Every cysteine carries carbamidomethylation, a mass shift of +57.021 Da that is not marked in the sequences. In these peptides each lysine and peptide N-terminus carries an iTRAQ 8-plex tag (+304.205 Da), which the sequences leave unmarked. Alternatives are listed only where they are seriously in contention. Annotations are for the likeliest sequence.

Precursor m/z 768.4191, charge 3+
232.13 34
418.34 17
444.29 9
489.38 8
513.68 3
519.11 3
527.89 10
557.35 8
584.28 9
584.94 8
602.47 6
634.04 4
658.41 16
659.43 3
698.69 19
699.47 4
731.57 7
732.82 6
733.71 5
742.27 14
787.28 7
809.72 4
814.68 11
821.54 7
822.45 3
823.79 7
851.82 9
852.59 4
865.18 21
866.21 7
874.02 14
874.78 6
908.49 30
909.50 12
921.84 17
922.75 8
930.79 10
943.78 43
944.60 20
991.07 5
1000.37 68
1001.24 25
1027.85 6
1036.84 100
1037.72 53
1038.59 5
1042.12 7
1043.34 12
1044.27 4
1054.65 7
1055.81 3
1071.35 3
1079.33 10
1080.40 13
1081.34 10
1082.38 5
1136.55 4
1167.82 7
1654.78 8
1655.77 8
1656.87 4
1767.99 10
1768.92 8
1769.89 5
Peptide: none found

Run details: This sample is of Rattus rattus origin. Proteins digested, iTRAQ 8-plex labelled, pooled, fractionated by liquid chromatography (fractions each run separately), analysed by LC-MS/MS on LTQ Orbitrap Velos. Sample details: material: INS-1E insulinoma cells; strain: INS-1E. Proteolysis was carried out with trypsin. MS2 spectra: CID, acquired on LTQ Orbitrap Velos. The fragment scans are low resolution (about ±0.5 m/z).